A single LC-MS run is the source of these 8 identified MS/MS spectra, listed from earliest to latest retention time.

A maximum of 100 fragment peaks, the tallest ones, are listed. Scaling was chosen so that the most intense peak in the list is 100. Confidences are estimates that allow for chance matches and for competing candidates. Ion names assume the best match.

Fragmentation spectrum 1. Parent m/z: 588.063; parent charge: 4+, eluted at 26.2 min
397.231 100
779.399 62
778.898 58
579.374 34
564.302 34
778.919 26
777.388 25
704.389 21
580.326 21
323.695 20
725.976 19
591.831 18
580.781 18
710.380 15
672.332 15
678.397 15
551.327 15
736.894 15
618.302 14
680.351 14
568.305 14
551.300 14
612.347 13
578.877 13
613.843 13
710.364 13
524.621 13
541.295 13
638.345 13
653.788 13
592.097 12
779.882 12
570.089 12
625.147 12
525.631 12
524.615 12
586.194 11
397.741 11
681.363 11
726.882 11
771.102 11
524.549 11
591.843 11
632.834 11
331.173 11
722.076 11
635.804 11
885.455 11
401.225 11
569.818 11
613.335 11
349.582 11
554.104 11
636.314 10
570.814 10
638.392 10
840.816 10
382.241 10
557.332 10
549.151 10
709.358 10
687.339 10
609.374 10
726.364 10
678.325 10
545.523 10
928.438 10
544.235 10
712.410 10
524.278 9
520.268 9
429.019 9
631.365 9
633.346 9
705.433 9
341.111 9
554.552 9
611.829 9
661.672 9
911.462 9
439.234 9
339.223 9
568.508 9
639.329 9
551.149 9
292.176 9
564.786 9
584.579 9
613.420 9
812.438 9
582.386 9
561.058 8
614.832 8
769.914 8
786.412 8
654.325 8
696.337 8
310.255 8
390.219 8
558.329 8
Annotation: 397.231 (y(6)^2), 439.234 (b(9)^2), 564.302 (b(11)^2), 580.326 (b(6)), 611.829 (y(10)^2), 613.843 (b(12)^2), 680.351 (y(11)^2), 709.358 (b(7)), 736.894 (y(12)^2), 778.898 (b(15)^2), 779.399 (b(15)^2 iso1), 812.438 (y(14)-17^2), 885.455 (y(15)^2)
Top candidate: APRSPAEAPLHVQSDPRRAFF, probable, 90%

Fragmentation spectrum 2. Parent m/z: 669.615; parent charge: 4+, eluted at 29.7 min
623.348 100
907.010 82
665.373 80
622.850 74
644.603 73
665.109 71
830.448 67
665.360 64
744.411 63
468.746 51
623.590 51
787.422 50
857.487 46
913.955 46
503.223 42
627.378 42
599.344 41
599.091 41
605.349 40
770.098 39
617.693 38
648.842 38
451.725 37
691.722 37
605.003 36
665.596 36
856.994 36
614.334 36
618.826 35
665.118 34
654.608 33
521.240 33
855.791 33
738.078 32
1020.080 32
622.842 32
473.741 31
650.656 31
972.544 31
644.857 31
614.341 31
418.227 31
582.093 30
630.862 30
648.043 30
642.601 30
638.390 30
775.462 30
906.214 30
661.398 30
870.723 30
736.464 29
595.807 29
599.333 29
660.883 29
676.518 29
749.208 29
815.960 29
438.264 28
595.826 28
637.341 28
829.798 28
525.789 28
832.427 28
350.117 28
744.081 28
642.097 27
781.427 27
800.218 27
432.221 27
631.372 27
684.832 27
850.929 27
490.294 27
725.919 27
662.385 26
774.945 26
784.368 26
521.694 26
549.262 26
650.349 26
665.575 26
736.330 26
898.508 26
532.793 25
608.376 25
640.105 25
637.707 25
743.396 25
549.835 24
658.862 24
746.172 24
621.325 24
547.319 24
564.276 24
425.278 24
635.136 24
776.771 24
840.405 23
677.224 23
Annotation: 425.278 (y(7)^2), 432.221 (b(8)^2), 473.741 (b(9)-18^2), 547.319 (y(9)^2), 564.276 (b(10)^2), 605.003 (y(15)^3), 608.376 (y(5)), 665.109 (precursor-18^4), 665.360 (precursor-17^4), 736.464 (y(6)), 744.081 (y(19)^3), 744.411 (y(19)^3 iso1), 774.945 (y(13)^2), 829.798 (y(21)^3), 840.405 (b(15)-18^2), 898.508 (y(15)-17^2), 907.010 (y(15)^2), 913.955 (b(16)^2)
Top candidate: TSKESAMKTYVEKVDELKKKYGI, probable, 90%

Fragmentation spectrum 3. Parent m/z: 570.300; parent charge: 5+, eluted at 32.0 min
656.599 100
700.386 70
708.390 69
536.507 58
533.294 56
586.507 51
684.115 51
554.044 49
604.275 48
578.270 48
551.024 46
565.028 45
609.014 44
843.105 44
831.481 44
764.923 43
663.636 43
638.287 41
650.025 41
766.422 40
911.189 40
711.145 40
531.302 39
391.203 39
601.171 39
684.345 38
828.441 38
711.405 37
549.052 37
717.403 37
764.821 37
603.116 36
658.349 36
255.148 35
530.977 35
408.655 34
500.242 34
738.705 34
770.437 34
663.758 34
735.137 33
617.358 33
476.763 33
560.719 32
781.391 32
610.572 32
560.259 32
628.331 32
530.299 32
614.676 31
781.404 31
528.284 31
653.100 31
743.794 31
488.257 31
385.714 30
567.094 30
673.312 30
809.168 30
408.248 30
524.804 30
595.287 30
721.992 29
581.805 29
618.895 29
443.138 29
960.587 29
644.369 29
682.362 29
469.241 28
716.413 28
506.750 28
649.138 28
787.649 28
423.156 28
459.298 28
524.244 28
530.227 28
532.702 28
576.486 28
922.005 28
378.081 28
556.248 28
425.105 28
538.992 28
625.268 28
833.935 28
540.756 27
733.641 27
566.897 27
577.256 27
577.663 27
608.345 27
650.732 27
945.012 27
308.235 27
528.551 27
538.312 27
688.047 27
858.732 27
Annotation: 255.148 (y(2)), 391.203 (y(6)^2), 530.227 (b(5)-18), 556.248 (y(4)), 566.897 (precursor-17^5), 567.094 (precursor-17^5 iso1), 614.676 (y(15)^3), 684.345 (y(5)), 700.386 (y(17)^3), 708.390 (y(11)^2), 764.923 (y(12)^2), 781.391 (b(14)^2), 781.404 (y(6))
Top candidate: HSPPENSKEAEILEVLRHPKDWVH, probable, 90%

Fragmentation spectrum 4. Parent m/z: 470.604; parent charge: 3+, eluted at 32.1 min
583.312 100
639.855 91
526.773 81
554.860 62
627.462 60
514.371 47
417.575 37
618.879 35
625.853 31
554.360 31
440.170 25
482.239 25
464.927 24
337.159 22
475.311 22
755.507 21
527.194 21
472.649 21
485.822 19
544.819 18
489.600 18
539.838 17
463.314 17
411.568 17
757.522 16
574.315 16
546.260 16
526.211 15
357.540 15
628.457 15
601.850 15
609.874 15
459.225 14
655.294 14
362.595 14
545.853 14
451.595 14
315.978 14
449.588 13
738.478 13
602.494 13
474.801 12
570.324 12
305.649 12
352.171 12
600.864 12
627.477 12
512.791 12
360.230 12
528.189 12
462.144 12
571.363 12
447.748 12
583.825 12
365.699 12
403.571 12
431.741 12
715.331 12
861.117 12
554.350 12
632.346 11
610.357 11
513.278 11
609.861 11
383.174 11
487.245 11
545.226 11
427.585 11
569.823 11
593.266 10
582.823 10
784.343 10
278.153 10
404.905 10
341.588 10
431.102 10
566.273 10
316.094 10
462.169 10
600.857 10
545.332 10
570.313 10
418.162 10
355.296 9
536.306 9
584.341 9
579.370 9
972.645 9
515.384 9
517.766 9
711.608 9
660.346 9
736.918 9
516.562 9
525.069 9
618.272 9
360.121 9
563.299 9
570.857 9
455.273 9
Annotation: 383.174 (b(6)-18^2), 464.927 (precursor-17^3), 482.239 (internal-EHSK), 485.822 (y(8)^2), 514.371 (y(4)), 517.766 (b(8)-18^2), 526.773 (b(8)^2), 527.194 (b(4)), 554.350 (y(9)^2), 574.315 (b(9)-18^2), 583.312 (b(9)^2), 609.874 (y(10)-18^2), 610.357 (y(10)-17^2), 618.879 (y(10)^2), 627.462 (y(5)), 639.855 (b(10)^2), 655.294 (b(5)), 738.478 (y(6)-17), 755.507 (y(6))
Top candidate: (ac)-MEHSKQIRILL, confident, 99%

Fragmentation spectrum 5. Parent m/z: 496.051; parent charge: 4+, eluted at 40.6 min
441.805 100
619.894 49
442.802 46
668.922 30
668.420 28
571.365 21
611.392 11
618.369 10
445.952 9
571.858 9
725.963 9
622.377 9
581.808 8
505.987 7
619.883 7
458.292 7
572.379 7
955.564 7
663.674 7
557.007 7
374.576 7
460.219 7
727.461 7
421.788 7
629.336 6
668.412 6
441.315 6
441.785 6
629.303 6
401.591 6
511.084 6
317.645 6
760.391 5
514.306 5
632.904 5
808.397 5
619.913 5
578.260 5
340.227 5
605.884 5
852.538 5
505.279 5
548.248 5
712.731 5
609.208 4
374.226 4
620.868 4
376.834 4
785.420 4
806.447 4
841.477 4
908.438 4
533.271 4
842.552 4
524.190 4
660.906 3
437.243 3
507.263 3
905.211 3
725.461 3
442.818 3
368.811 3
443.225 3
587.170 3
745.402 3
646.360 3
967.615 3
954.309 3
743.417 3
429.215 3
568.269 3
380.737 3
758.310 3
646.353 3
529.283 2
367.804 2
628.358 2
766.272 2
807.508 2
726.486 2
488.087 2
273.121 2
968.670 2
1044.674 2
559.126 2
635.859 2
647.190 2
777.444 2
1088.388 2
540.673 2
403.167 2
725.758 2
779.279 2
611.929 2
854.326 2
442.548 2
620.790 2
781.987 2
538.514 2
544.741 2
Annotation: 441.315 (y(7)^2), 445.952 (y(11)^3), 505.279 (a(5)), 533.271 (b(5)), 571.365 (y(9)^2), 611.392 (y(10)-17^2), 618.369 (a(6)), 619.894 (y(10)^2), 628.358 (b(6)-18), 629.336 (b(6)-17), 646.353 (b(6)), 668.420 (y(11)^2), 668.922 (y(11)^2 iso1), 743.417 (b(7)), 781.987 (y(13)^2), 1044.674 (y(8))
Top candidate: TGLFNLPPPYKLRLVPR, probable, 90%

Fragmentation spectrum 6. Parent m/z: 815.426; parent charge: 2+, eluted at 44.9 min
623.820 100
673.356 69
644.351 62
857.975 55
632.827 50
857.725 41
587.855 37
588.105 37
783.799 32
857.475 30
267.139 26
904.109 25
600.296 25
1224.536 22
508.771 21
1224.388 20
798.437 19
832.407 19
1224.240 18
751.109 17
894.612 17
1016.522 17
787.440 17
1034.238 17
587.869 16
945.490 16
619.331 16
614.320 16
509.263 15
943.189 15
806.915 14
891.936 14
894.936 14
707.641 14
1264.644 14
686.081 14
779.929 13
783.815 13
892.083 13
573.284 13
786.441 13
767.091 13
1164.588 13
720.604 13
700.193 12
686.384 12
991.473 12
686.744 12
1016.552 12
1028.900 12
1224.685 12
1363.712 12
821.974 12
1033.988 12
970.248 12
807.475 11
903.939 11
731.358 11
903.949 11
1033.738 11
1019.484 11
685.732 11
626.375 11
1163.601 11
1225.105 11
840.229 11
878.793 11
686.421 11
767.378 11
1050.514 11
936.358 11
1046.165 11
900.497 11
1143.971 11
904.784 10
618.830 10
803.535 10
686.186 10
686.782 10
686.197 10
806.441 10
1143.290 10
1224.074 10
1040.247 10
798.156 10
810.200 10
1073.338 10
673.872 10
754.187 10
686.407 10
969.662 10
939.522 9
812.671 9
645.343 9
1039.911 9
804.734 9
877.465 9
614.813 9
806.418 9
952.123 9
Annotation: 508.771 (b(10)^2), 573.284 (b(5)), 614.320 (y(5)), 623.820 (b(12)-18^2), 632.827 (b(12)^2), 673.356 (b(13)-18^2), 731.358 (b(7)), 798.437 (y(7)), 806.418 (precursor-18^2), 806.915 (precursor-17^2), 832.407 (b(8)), 945.490 (b(9)), 1016.522 (b(10)), 1163.601 (b(11)), 1264.644 (b(12)), 1363.712 (b(13))
Top candidate: SEDKITGTLAFTVFT, confident, 99%

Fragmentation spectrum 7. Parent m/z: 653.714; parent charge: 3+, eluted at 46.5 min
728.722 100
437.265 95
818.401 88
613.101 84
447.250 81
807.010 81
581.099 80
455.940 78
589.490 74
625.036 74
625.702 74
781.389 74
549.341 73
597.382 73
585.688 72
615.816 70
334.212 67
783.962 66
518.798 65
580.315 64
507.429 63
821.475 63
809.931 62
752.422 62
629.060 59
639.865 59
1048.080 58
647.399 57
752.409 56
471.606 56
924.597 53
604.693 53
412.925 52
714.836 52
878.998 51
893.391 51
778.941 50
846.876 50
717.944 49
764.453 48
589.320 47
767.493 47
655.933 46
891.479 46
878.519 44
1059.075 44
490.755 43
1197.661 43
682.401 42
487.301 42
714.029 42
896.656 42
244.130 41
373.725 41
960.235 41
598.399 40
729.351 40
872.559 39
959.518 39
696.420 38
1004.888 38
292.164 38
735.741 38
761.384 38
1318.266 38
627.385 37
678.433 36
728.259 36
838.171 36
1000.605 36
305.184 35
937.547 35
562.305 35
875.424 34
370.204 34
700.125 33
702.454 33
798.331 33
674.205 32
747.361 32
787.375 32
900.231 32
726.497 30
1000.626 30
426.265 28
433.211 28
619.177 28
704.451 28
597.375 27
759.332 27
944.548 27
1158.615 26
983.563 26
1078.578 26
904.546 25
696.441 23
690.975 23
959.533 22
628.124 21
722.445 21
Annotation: 305.184 (y(3)), 433.211 (b(4)), 585.688 (y(17)^3), 604.693 (y(18)^3), 702.454 (y(7)), 729.351 (b(7)-18), 747.361 (b(7)), 821.475 (y(16)^2), 872.559 (y(9)), 878.519 (b(17)^2), 959.518 (b(9)), 1000.605 (y(10)), 1158.615 (b(11))
Top candidate: FGIDKDAIVQAVKGLVTKG, probable, 90%

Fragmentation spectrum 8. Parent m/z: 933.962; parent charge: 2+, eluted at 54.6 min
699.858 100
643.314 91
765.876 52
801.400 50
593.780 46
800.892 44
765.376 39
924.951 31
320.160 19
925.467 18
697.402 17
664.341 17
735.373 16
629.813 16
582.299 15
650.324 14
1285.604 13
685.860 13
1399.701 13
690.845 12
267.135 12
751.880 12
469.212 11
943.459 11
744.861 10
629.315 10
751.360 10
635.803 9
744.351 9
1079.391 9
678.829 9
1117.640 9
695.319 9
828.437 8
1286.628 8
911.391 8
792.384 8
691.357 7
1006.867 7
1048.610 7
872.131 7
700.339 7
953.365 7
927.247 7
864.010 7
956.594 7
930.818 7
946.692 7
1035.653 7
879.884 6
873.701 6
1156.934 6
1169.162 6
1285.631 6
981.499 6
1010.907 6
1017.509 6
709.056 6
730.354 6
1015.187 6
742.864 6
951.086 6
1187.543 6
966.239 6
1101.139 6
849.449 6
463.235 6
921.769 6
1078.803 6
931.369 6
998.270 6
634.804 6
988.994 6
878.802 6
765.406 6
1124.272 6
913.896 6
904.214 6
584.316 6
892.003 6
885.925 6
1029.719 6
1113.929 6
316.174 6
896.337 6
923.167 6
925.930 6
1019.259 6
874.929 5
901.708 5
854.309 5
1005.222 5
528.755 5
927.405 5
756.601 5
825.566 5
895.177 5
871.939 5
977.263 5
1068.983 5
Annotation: 267.135 (y(2)), 320.160 (y(3)-18), 463.235 (b(8)-18^2), 469.212 (y(4)), 582.299 (y(5)), 584.316 (b(5)), 593.780 (b(10)^2), 634.804 (b(11)-17^2), 643.314 (b(11)^2), 690.845 (b(12)-18^2), 697.402 (b(6)), 699.858 (b(12)^2), 765.376 (b(13)^2), 765.876 (b(13)^2 iso1), 800.892 (b(14)^2), 801.400 (b(14)^2 iso1), 828.437 (b(7)), 924.951 (precursor-18^2), 925.467 (b(8)-18), 943.459 (b(8)), 1285.631 (b(11)), 1286.628 (b(11) iso1)
Top candidate: ADLRQLMDNEVLMAFT, confident, 99%

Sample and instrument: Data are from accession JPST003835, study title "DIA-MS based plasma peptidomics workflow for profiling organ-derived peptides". The sample originates from Mus musculus. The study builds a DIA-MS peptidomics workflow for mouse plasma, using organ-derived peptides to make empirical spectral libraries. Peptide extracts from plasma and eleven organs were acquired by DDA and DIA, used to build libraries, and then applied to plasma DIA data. Experimental condition: material: liver; extract: endogenous peptide extract. Enzyme field: none; sample not digested. MS instrument: timsTOF HT.